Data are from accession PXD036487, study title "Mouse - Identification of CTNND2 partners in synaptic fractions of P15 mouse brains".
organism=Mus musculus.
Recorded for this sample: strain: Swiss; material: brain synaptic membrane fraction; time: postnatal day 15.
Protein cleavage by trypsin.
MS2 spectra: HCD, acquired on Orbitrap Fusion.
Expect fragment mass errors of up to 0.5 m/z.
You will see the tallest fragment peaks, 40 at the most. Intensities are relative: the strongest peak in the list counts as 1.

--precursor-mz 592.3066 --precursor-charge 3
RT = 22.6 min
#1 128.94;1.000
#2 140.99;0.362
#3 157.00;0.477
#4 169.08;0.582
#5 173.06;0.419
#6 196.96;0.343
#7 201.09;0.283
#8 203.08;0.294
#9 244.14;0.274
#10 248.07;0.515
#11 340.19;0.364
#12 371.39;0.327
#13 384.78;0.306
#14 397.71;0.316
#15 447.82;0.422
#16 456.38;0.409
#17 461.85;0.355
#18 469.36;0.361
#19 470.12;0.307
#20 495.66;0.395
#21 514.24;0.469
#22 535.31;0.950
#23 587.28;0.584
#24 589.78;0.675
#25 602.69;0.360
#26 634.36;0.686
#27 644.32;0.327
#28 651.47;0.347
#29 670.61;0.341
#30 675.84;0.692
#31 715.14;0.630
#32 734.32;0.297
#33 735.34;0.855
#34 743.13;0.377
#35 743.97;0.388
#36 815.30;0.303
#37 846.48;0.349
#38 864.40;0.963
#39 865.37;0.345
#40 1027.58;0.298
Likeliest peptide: APSKETTPVETVSAETK
Conf.: confident, 99%
Close rivals: none
PTMs: none
Formula: C75H127N19O30
Backbone bonds with an ion: 8 of 16
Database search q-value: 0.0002
Protein match: Centrosomal protein of 170 kDa protein B (Cep170b, Q80U49)
Measured neutral mass: 1773.898 Da
Residues whose order the peaks leave open: A1-P2, S3-T7, P8-V9, S13-E15
Ion assignments: 248.07 = y2, 535.31 = y5, 634.36 = y6, 735.34 = y7, 864.40 = y8, 169.08 = b2, 715.14 = b7, 456.38 = b9^2+, 815.30 = b16^2+, 140.99 = a2, 865.37 = y8 13C